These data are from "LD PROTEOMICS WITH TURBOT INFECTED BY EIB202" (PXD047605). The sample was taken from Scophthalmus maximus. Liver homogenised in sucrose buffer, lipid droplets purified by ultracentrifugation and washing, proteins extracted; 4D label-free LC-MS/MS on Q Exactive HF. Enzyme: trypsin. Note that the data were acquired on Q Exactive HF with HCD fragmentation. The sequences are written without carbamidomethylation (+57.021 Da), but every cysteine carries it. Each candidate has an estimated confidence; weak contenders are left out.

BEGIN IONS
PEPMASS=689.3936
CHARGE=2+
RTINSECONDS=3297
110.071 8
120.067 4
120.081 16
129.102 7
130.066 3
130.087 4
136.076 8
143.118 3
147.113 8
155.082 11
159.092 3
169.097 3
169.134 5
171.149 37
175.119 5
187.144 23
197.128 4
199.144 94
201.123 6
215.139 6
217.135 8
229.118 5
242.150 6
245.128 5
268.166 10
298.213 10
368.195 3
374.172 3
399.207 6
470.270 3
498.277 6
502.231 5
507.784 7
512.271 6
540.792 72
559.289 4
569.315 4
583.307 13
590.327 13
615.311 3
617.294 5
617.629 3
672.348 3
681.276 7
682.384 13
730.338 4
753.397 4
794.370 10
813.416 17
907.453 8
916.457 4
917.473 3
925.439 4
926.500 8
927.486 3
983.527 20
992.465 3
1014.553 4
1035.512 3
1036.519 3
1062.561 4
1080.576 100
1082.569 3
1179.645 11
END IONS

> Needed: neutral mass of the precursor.
1376.773 Da. Working: subtract the proton mass 1.00728 from the m/z, then multiply by 2.

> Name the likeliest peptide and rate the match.
VVVPGLMVATTYK [0.99]

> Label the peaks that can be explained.
147.113 y1 +K
512.271 y4 +TTY
583.307 y5 +A
682.384 y6 +V
813.416 y7 +M
926.500 y8 +L
983.527 y9 +G
1080.576 y10 +P
540.792 y10 2+
1179.645 y11 +V
590.327 y11 2+
199.144 b2 +VV
298.213 b3 +V
129.102 y1-H2O
130.087 y1-NH3
1062.561 y10-H2O
171.149 a2
155.082 internal-PG
169.134 internal-VP-CO
197.128 internal-VP
268.166 internal-PGL
399.207 internal-PGLM
498.277 internal-PGLMV
569.315 internal-PGLMVA
136.076 imm Y

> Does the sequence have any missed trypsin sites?
No missed sites.

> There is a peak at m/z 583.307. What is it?
For m/z 583.307, the assignment is y5: the last 5 residues (ATTYK), charge 1+.

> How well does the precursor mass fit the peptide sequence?
The calculated m/z comes out at 689.3942, for an error of -0.8 ppm.